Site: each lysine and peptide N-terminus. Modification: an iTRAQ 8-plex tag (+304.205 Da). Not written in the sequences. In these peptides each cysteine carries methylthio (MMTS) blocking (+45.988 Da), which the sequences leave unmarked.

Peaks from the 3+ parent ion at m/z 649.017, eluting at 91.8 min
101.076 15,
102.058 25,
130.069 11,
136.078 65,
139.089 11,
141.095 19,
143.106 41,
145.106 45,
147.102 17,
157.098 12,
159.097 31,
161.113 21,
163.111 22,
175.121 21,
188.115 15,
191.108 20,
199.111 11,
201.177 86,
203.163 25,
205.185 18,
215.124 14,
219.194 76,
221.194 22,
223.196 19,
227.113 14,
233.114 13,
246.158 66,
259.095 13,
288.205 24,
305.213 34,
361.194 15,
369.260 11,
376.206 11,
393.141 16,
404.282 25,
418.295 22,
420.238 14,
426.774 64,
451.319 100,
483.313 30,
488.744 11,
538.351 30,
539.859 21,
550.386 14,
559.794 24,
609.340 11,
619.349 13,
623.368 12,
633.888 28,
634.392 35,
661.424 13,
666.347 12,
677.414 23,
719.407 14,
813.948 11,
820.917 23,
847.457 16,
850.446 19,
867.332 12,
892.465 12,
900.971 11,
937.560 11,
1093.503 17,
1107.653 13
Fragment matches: y1 +R (175.12) | y2 +A (246.16) | y7 (867.33) | y9 +LI (1093.50) | b1(2+) +K (369.26) | b2(2+) +D (426.77) | b3(2+) +L (483.31) | b4(2+) +I (539.86) | b9(2+) (850.45) | whole tag (305.21)
Top candidate: KDLIIEDCDAR
Confidence: 99%
Formula: C68[13C]14H141N21[15N]2O26S2; Explained intensity: 19%; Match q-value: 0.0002; Order not shown by the fragments: I5-D9

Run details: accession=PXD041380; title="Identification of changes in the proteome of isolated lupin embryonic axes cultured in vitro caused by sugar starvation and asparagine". Organisms in this study: Lupinus albus and Lupinus mutabilis. Sample details: material: embryonic axes; time: 96 h in vitro culture; medium: Heller medium. Peptides were produced with trypsin as the protease. Measured on Q Exactive.